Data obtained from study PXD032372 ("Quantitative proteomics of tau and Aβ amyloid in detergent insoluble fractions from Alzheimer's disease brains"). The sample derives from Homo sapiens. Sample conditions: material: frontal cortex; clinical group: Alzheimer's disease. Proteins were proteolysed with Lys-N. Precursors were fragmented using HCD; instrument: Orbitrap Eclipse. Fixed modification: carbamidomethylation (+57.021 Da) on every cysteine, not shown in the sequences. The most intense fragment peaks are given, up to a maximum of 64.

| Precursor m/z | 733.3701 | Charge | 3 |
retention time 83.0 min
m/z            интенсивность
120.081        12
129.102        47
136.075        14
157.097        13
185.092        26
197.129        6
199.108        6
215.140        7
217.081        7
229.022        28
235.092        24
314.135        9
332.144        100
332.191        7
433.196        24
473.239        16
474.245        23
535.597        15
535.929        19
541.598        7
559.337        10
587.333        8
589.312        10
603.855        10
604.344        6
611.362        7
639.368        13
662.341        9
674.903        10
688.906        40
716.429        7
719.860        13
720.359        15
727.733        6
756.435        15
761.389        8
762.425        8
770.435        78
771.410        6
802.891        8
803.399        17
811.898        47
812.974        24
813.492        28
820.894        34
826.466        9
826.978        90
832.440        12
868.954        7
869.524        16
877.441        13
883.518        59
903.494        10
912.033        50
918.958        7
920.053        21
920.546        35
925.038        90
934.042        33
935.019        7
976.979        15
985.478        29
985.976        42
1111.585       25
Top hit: KDGKLHFGIDPDDTTITDLP
Conf.: fairly confident, 90%
Modified residues: none
Chemical formula: C97H152N24O34
Calculated mass: 2197.0903 Da
Precursor error: -0.8 ppm
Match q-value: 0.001
Organism: Homo sapiens
Measured neutral mass: 2197.088 Da
Order taken from the database: K1-F7, G8-D10, P11-D12, T17-D18, L19-P20
Peak annotations: 120.08 is imm F, 662.34 is b12++, 719.86 is b13++, 720.36 is b13++ iso1, 811.90 is b15-H2O++, 820.89 is b15++, 826.47 is b7, 877.44 is b16++, 918.96 is b17-H2O++, 976.98 is b18-NH3++, 985.48 is b18++, 985.98 is b18++ iso1, 1111.59 is b10